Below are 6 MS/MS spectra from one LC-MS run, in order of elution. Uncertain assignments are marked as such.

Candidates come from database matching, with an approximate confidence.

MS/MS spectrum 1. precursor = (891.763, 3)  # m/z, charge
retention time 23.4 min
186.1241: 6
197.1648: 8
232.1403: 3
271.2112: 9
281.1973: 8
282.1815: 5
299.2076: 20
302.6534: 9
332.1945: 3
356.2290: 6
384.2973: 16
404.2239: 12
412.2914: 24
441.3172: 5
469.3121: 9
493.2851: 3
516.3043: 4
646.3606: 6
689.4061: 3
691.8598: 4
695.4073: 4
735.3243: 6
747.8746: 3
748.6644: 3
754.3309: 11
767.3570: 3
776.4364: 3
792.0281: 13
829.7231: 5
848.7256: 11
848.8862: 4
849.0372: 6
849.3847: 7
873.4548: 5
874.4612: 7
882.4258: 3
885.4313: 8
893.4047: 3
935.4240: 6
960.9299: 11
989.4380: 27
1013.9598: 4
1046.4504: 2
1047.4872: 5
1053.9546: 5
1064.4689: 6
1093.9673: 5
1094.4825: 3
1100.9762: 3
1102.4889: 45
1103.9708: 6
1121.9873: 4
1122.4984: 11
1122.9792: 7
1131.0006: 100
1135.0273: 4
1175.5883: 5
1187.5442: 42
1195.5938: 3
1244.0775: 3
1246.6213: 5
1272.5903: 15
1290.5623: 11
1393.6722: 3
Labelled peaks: y20(2+) (1131.0006), y19(2+) (1102.4889), y21(2+) (1187.5442), y17(2+) (989.4380), b4 (412.2914), b3 (299.2076), a4 (384.2973), y23(2+) (1272.5903), y21(3+) (792.0281), y4 (404.2239), y16(2+) (960.9299), y20-NH3(2+) (1122.4984), y11 (1290.5623), y23(3+) (848.7256), b5 (469.3121), a3 (271.2112), b3-H2O (281.1973), p-H2O(3+) (885.4313), y14(2+) isotope (849.3847), b2 (186.1241), y9 (1064.4689), y6 (646.3606), y8 (935.4240), a5 (441.3172), y19-NH3(2+) (1093.9673), y18(2+) (1053.9546), b3-NH3 (282.1815), y22(3+) (829.7231), y20-H2O(2+) (1121.9873), b13(2+) (691.8598), b7 (695.4073), b18(2+) (1013.9598), b20(2+) (1135.0273), y14(2+) (848.8862), y22(2+) (1244.0775), y2 (232.1403), y13(2+) (767.3570), y9-H2O (1046.4504)
Proposed peptides:
1) KGILGPEGHSYSRPEEC[Carbamidomethyl]EIEATGR isolated at M+1 (0.99)
Monoisotopic mass: 2671.2660 Da

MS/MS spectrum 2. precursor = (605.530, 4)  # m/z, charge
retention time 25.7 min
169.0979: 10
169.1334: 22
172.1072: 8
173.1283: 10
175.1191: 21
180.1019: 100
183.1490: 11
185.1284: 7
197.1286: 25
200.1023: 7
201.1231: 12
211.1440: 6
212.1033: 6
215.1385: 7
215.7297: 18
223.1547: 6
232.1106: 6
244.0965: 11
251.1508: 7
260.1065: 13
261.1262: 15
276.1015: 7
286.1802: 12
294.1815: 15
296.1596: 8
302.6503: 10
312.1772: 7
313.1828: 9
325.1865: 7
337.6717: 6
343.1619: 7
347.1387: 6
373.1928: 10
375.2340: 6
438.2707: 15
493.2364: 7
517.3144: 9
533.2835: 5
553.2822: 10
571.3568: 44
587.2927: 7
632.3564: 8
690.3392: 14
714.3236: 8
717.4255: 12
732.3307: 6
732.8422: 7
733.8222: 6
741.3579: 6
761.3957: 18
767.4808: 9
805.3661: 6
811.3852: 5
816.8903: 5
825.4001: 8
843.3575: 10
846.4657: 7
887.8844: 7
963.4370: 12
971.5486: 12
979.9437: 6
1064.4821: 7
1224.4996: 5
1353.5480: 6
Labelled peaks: y3(2+) (197.1286), b2 (261.1262), y2 (294.1815), y5 (690.3392), y8 (963.4370), y4 (553.2822), b3-CH4SO (325.1865), y15(2+) (887.8844), y9 (1064.4821), y17(2+) (979.9437), y11 (1353.5480), b7-NH3 (741.3579), y6 (805.3661), y12(2+) (733.8222), int(M[Oxidation]QA) (347.1387), b10(2+) (533.2835)
Proposed peptides:
1) LM[Oxidation]QALANGHLEC[Carbamidomethyl]TGTDHC[Carbamidomethyl]VFK isolated at M+1 (0.98)
Monoisotopic mass: 2417.0926 Da

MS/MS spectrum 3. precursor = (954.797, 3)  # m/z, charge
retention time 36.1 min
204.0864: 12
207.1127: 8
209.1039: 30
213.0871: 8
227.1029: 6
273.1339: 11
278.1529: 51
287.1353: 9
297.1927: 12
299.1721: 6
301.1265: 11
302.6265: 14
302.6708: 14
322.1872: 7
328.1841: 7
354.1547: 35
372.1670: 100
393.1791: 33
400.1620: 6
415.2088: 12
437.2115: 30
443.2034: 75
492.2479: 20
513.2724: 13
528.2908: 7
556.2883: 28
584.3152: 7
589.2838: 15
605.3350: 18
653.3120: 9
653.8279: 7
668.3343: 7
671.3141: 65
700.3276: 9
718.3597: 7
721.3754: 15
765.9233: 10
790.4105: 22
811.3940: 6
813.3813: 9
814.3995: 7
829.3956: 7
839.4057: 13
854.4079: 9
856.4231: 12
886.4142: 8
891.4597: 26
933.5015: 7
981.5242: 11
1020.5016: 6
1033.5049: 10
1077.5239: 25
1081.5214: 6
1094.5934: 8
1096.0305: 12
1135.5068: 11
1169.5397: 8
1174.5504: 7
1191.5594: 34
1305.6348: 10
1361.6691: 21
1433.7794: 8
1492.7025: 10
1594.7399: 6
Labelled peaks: b3 (372.1670), b4 (443.2034), b6 (671.3141), y2 (278.1529), b3-H2O (354.1547), y11 (1191.5594), y3 (393.1791), int(HAID) (437.2115), int(HA) (209.1039), b5 (556.2883), y8 (891.4597), y10 (1077.5239), y7 (790.4105), y13 (1361.6691), y4 (492.2479), y5 (605.3350), b8 (839.4057), a4 (415.2088), int(PAK) (297.1927), y20(2+) (1096.0305), int(YH-CO) (273.1339), int(YH) (301.1265), y14 (1492.7025), int(TGQ) (287.1353), b6-H2O (653.3120), a2 (207.1127), int(DP) (213.0871), a5 (528.2908), int(LVD) (328.1841), int(HAI) (322.1872), y11-NH3 (1174.5504), int(GQL) (299.1721), y9 (1020.5016)
Proposed peptides:
1) AYHAIDPAKN[Deamidated]WTMGINGETGQLVDMK isolated at M+1 (0.45)
2) AYHAIDPAKNWTMGINGETGQLVDMK isolated at M+2 (0.45)
Either deamidation, or the instrument picked a heavier isotope.

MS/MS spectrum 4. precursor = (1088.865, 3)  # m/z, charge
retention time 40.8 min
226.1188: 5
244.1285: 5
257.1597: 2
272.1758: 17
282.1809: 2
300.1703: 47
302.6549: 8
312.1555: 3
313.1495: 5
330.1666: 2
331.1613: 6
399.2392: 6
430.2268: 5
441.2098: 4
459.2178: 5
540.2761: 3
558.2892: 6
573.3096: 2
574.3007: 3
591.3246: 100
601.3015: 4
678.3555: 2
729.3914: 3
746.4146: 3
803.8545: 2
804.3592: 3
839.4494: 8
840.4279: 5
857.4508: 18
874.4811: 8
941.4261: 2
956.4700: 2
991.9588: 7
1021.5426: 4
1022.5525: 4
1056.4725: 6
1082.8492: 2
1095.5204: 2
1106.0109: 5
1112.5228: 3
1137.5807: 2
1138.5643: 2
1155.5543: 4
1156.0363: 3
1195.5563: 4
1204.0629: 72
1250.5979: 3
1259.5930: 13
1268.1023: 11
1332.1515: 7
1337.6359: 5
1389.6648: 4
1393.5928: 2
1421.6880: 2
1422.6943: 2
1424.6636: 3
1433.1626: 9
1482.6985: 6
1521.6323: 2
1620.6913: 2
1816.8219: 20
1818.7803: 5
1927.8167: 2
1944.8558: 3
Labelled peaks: y5 (591.3246), y20(2+) (1204.0629), b2 (300.1703), b7 (857.4508), a2 (272.1758), y21-NH3(2+) (1259.5930), y21(2+) (1268.1023), y24(2+) (1433.1626), b7-H2O (839.4494), y22(2+) (1332.1515), y16(2+) (991.9588), y17(2+) (1056.4725), int(SDK) (331.1613), b3 (399.2392), y25(2+) (1482.6985), y11-NH3 (1337.6359), int(QP) (226.1188), y18(2+) (1106.0109), int(SDKQ) (459.2178), int(SDK-H2O) (313.1495), int(DK) (244.1285), int(VSDK) (430.2268), b7-NH3 (840.4279), y23(2+) (1389.6648), y19(2+) (1155.5543), b5 (601.3015), y20-NH3(2+) (1195.5563), y5-NH3 (574.3007), y24-NH3(2+) (1424.6636), b6 (729.3914), int(VET-H2O) (312.1555), y15(2+) (941.4261), p-NH3(3+) (1082.8492), int(VET) (330.1666), y9-NH3 (1095.5204), y2-NH3 (257.1597)
Proposed peptides:
1) LWVSDKQPVVETYC[Carbamidomethyl]GFIESYRDPYGVR isolated at M+1 (0.90)
Monoisotopic mass: 3262.5757 Da

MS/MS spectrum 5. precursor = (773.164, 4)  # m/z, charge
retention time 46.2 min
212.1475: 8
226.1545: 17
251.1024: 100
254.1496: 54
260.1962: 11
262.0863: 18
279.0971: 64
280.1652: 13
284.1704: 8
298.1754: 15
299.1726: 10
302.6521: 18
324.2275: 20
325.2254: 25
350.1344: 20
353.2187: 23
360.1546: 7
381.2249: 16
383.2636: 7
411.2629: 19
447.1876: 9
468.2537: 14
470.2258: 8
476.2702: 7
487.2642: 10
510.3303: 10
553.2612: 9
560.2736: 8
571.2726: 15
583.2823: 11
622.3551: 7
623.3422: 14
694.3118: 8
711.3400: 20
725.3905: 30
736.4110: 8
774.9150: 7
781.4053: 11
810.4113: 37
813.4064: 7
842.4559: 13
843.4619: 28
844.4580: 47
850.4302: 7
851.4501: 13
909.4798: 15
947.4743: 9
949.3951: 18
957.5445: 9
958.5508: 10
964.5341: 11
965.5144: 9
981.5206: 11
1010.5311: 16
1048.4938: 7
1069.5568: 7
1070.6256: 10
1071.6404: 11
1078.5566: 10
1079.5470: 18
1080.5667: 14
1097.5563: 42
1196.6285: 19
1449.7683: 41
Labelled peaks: a2 (251.1024), b2 (279.0971), int(PGV) (254.1496), y10 (1097.5563), y14 (1449.7683), y7 (810.4113), y14(2+) (725.3905), int(VPGV) (353.2187), b3 (350.1344), y6 (711.3400), y11 (1196.6285), int(PSII) (411.2629), y10-H2O (1079.5470), y3 (381.2249), y9 (1010.5311), int(PGVSET) (571.2726), y8 (909.4798), int(PSI) (298.1754), y4 (468.2537), int(PSI-H2O) (280.1652), y5 (583.2823), int(PSIIV) (510.3303), b4 (447.1876), y6-NH3 (694.3118), int(PGVSE) (470.2258), b5 (560.2736), y2 (284.1704), y15(2+) (774.9150), b8 (813.4064)
Proposed peptides:
1) DYAPLPGVSETPSIIVPGVVSTVVQDSPHK isolated at M+1 (0.99)
Monoisotopic mass: 3087.6128 Da

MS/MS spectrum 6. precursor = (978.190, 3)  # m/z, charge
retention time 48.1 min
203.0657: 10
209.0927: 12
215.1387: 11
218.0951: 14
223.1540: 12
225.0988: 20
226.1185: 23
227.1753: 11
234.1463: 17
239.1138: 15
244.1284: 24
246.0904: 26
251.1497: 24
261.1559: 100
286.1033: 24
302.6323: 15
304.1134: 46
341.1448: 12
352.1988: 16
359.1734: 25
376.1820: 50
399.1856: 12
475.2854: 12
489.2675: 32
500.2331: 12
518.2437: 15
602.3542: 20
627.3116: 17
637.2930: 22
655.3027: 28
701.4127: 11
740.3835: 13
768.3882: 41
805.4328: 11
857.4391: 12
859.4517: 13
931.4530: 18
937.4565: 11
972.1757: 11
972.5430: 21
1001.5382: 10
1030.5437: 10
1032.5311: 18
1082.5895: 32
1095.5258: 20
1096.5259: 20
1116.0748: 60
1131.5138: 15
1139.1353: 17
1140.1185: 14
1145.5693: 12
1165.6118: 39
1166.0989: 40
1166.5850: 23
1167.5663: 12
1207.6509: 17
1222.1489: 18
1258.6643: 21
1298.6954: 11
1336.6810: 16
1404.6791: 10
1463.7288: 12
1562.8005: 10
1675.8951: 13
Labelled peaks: y2 (261.1559), b19(2+) (1116.0748), y3 (376.1820), b3 (304.1134), b7 (768.3882), b20(2+) (1165.6118), y18(2+) (1082.5895), y4 (489.2675), b6 (655.3027), b3-H2O (286.1033), y2-NH3 (244.1284), int(HL) (251.1497), b6-H2O (637.2930), b11 (1258.6643), y5 (602.3542), b8 (931.4530), b21(2+) (1222.1489), y19(2+) (1139.1353), y20(2+) (1207.6509), a6 (627.3116), int(LTH) (352.1988), int(TH) (239.1138), b5 (518.2437), b5-H2O (500.2331), b10 (1145.5693), b4-H2O (399.1856), int(HL-CO) (223.1540), p-NH3(3+) (972.1757), int(TL) (215.1387), y6 (701.4127), int(LI) (227.1753), y12 (1404.6791), b2 (203.0657)
Proposed peptides:
1) SDTLTHLYTLIIRPDNTFEVLIDNK isolated at M+1 (0.99)
Monoisotopic mass: 2930.5389 Da

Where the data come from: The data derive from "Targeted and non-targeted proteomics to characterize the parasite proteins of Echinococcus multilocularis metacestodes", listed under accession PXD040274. In terms of species, the sample is from Echinococcus multilocularis. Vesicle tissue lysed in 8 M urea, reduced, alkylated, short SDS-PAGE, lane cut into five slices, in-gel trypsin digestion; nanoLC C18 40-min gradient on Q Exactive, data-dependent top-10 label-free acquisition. Digestion enzyme: trypsin. Precursor fragmentation: HCD.